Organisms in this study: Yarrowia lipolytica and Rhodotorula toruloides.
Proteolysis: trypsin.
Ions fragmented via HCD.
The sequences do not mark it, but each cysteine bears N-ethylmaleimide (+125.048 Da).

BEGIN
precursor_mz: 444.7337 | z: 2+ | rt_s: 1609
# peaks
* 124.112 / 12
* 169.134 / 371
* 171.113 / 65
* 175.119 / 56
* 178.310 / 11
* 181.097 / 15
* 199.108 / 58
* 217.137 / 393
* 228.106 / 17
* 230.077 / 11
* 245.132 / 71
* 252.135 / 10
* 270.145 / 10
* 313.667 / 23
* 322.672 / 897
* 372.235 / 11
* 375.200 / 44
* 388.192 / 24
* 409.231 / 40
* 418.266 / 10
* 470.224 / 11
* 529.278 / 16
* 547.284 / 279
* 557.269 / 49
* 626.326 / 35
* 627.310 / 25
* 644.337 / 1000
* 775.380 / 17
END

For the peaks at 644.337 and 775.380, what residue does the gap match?
The gap amounts to 131.043; the matching residue is methionine (M) at residue mass 131.040.

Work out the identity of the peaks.
y1 +R (175.12), y3 +AE (375.20), y5 +TA (547.28), y6 +P (644.34), y6^2 (322.67), y7 +M (775.38), y7^2 (388.19), b2 +LM (245.13), y5-H2O (529.28), y6-H2O (626.33), y6-NH3 (627.31), y6-H2O^2 (313.67), a2 (217.14), internal-PT-CO (171.11), internal-PT-H2O (181.10), internal-PT (199.11), internal-PTA-H2O (252.14), internal-PTA (270.15), internal-PTAAE (470.22)

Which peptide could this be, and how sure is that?
* LMPTAAER | 99%

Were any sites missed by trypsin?
There are none.

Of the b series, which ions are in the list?
b2.

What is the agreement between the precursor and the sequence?
The m/z calculates to 444.7340, so the error is -0.7 ppm.

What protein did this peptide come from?
Nitrilase/cyanide hydratase and apolipoprotein N-acyltransferase (Rt10032_c02g0646, A0A511K8F3, Rhodotorula toruloides), residues 153 to 160; the same sequence is also encoded elsewhere (other genes: 1).